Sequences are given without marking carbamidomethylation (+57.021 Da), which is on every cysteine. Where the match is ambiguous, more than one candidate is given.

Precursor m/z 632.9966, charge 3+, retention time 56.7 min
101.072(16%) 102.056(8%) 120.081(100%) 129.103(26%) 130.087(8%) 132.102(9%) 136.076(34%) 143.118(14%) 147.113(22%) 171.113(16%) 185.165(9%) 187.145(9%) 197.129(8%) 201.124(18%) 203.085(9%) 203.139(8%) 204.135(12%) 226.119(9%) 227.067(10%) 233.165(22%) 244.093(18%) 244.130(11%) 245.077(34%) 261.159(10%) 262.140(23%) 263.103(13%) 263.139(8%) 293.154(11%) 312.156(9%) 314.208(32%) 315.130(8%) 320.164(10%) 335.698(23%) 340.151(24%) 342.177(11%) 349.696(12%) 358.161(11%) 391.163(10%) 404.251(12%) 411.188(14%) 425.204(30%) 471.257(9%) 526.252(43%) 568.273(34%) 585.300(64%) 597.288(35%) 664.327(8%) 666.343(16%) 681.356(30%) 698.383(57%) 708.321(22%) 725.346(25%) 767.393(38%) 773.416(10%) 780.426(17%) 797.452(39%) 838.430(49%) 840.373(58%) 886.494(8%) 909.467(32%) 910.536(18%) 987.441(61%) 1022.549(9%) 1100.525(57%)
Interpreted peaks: [(120.081, "immonium F"), (585.300, "b(5)"), (987.441, "y(8)"), (840.373, "y(7)"), (698.383, "b(6)"), (1100.525, "y(9)"), (526.252, "y(4)"), (797.452, "b(7)"), (597.288, "y(5)"), (568.273, "b(5)-NH3"), (136.076, "immonium Y"), (425.204, "y(3)"), (681.356, "b(6)-NH3"), (129.103, "y(1)-H2O"), (725.346, "y(6)"), (262.140, "y(2)"), (147.113, "y(1)"), (708.321, "y(6)-NH3"), (233.165, "internal LF-CO"), (244.093, "internal DQ"), (910.536, "b(8)"), (780.426, "b(7)-NH3"), (101.072, "immonium Q"), (263.103, "internal FD"), (349.696, "b(6)²⁺"), (293.154, "b(5)²⁺"), (244.130, "b(2)"), (342.177, "internal LNN"), (261.159, "internal LF"), (391.163, "internal FDQ"), (226.119, "b(2)-H2O"), (471.257, "b(4)"), (315.130, "internal DQA"), (130.087, "y(1)-NH3")]
Sequences that fit:
- DKLNNLVLFDQATYDK (confident, 99%)
Modifications: none
Molecular formula: C85H133N21O28
Precursor error: +2.7 ppm
Cleavages seen: 13 of 15
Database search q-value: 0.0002
Source protein: 40S ribosomal protein S25 (LOC116303144, A0A6P8INN0)
Measured neutral mass: 1895.968 Da
Stretches of unproven order: D1-K2, L3-N4

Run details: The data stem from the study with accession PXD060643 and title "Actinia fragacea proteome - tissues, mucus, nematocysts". This one is from Actinia fragacea. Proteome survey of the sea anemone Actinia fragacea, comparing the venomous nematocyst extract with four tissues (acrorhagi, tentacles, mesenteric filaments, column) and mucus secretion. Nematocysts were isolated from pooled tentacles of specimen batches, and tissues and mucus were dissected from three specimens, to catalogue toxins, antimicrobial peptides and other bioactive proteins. Recorded for this sample: extract: SDT buffer protein extract, trypsin digest. Digestion of the proteins employed trypsin. Instrument: Q Exactive HF, HCD.